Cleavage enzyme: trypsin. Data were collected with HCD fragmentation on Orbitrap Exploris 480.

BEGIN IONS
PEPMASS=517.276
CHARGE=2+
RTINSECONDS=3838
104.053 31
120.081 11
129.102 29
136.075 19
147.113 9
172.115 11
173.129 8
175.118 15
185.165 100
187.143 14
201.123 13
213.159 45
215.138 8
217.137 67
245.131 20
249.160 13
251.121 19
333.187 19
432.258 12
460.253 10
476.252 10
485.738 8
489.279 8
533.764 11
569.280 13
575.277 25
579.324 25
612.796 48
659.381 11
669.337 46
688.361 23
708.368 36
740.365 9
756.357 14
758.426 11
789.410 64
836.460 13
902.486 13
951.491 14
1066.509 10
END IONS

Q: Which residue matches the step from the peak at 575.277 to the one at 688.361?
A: Gap: 113.084 | Match: leucine or isoleucine (L/I) | Residue mass: 113.084

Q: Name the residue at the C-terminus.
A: Arginine, R.

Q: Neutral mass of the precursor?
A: Subtract 1.00728 from the m/z and multiply the result by 2: 1032.537 Da.

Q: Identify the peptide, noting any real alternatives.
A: {"MLTLDEVGR": "strong, 90%"}

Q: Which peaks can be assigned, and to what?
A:
175.12: y1
460.25: y4
575.28: y5
688.36: y6
789.41: y7
902.49: y8
245.13: b2
217.14: a2
104.05: imm(M)

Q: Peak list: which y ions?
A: y1, y4, y5, y6, y7 and y8.

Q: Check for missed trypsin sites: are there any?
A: Missed cleavages: none.

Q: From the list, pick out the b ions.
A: b2.